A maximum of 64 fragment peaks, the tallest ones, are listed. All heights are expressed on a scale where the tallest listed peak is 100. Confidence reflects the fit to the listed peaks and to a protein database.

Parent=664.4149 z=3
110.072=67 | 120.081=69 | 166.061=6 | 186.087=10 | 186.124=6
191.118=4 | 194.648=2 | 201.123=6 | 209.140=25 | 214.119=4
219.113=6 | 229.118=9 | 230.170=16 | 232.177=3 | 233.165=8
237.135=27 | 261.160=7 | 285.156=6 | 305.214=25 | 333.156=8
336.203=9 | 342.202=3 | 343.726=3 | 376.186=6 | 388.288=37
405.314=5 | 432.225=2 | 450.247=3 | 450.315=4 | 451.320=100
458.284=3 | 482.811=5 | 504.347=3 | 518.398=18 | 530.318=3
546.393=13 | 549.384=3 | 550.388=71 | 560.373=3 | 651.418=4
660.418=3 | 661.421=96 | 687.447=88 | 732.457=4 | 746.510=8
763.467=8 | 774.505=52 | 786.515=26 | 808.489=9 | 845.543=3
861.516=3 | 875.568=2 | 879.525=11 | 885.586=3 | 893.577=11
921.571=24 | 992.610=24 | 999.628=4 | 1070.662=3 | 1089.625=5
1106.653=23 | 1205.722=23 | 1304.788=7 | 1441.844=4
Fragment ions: y(1) +K(tmtpro) at 451.320 | y(2) +V at 550.388 | y(3) +H at 687.447 | y(4) +V at 786.515 | y(5) +V at 885.586 | y(6) +N at 999.628 | y(7) +A at 1070.662 | b(2) +K(tmtpro)L at 546.393 | b(3) +D at 661.421 | b(4) +L at 774.505 | b(5) +F at 921.571 | b(6) +A at 992.610 | b(7) +N at 1106.653 | b(8) +V at 1205.722 | b(9) +V at 1304.788 | b(10) +H at 1441.844 | b(7)-NH3 at 1089.625 | a(1) at 405.314 | a(2) at 518.398 | a(4) at 746.510 | a(5) at 893.577 | int AN at 186.087 | int NV-CO at 186.124 | int FA-CO at 191.118 | int LD-CO at 201.123 | int VH-CO at 209.140 | int NV at 214.119 | int FA at 219.113 | int LD at 229.118 | int LF-CO at 233.165 | int VH at 237.135 | int LF at 261.160 | int ANV at 285.156 | int FAN at 333.156 | int VVH at 336.203 | int LDL at 342.202 | int DLF at 376.186 | int FANV at 432.225 | int NVVH at 450.247 | immonium H at 110.072 | immonium F at 120.081 | whole tag at 305.214
Interpretation: K(tmtpro)LDLFANVVHVK(tmtpro), probability 95%
Mods: a TMTpro tag on K1 and a TMTpro tag on K12
Elemental formula: C81[13C]14H157N19[15N]4O22
Monoisotopic mass: 1990.2225 Da
Intensity explained: 87%
Bonds covered: 10 of 11
Organism: Homo sapiens
Residues whose order the peaks leave open: K1-L2

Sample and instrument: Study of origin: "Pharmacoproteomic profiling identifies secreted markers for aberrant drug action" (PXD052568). Source species: Homo sapiens. Sample conditions: strain: HepaRG. Proteolysis was carried out with trypsin.